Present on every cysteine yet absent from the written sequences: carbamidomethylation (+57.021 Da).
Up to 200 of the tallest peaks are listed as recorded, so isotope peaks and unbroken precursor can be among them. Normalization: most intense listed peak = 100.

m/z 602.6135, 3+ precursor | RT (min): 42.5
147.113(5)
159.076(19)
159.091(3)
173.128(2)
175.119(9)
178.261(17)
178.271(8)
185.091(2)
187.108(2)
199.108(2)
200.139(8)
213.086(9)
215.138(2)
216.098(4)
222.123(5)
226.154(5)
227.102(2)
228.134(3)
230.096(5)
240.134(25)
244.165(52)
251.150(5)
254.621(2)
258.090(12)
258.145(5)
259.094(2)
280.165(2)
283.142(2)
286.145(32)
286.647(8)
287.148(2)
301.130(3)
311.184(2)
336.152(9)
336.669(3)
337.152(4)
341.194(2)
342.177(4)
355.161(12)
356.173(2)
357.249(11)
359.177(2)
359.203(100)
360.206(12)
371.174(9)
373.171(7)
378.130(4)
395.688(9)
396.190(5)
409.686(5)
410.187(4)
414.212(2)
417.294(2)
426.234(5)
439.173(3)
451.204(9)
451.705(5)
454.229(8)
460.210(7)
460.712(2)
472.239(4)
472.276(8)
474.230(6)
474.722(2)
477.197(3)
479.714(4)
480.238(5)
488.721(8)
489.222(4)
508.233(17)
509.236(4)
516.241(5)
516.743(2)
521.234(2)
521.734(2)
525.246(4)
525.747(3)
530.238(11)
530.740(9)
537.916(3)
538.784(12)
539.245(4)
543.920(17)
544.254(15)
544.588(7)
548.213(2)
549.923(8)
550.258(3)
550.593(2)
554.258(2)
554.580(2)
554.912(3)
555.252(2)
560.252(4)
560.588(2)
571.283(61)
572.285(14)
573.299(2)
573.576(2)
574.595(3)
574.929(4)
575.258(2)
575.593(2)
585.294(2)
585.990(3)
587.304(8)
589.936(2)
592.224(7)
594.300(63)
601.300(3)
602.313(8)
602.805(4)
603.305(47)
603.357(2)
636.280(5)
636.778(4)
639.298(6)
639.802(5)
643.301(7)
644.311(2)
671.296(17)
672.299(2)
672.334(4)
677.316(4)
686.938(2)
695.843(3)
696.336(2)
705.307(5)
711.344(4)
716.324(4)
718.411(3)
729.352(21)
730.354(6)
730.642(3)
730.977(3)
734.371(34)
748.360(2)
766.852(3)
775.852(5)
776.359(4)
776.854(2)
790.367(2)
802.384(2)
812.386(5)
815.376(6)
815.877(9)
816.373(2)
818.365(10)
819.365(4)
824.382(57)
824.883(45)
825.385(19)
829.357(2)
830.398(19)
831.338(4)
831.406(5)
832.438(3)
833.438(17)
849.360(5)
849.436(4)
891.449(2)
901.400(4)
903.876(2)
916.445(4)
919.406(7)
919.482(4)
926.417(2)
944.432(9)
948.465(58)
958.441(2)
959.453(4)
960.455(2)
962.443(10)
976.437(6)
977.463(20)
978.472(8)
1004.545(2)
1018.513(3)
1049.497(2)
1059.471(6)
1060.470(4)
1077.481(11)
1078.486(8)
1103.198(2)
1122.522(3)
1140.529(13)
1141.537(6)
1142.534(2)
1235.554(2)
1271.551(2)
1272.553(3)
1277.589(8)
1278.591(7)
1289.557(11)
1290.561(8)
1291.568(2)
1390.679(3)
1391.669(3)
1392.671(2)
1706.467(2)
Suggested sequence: SAPCIHYFTGTPDPSR
Confidence in the match: 0.99
Modifications: only the fixed ones
Molecular formula: C79H116N22O25S
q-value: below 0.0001
Precursor neutral mass: 1804.819 Da
Assignments:
175.119: y1
359.203: y3
474.230: y4
571.283: y5
286.145: y5++
672.334: y6
336.669: y6++
729.352: y7
830.398: y8
977.463: y9
1140.529: y10
1277.589: y11
639.298: y11++
1390.679: y12
695.843: y12++
775.852: y13++
824.382: y14++
549.923: y14+++
159.076: b2
976.437: b8
488.721: b8++
1077.481: b9
539.245: b9++
1235.554: b11
341.194: y3-H2O
342.177: y3-NH3
554.258: y5-NH3
711.344: y7-H2O
356.173: y7-H2O++
812.386: y8-H2O
959.453: y9-H2O
1122.522: y10-H2O
766.852: y13-H2O++
815.376: y14-H2O++
479.714: b8-H2O++
1059.471: b9-H2O
530.238: b9-H2O++
228.134: a3
185.091: int PS
199.108: int TP
213.086: int PD
230.096: int PC-CO
251.150: int IH
258.090: int PC
301.130: int HY
371.174: int PCI
414.212: int IHY
508.233: int PCIH
671.296: int PCIHY
818.365: int PCIHYF
259.094: int PC isotope
286.647: y5++ isotope
287.148: y5++ 2nd isotope
360.206: y3 isotope
489.222: b8++ isotope
509.236: int PCIH isotope
530.740: b9-H2O++ isotope
550.258: y14+++ isotope
550.593: y14+++ 2nd isotope
572.285: y5 isotope
639.802: y11++ isotope
672.299: int PCIHY isotope
730.354: y7 isotope
776.359: y13++ isotope
776.854: y13++ 2nd isotope
815.877: y14-H2O++ isotope
816.373: y14-H2O++ 2nd isotope
819.365: int PCIHYF isotope
824.883: y14++ isotope
825.385: y14++ 2nd isotope
831.406: y8 isotope
960.455: y9-H2O isotope
978.472: y9 isotope
1060.470: b9-H2O isotope
1078.486: b9 isotope
1141.537: y10 isotope
1142.534: y10 2nd isotope
1278.591: y11 isotope

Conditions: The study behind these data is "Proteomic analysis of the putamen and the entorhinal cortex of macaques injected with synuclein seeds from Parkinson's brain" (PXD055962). Experimental condition: organism: Papio (baboon). The peptides result from digestion with trypsin. MS/MS on Orbitrap Fusion Lumos, fragmentation by HCD.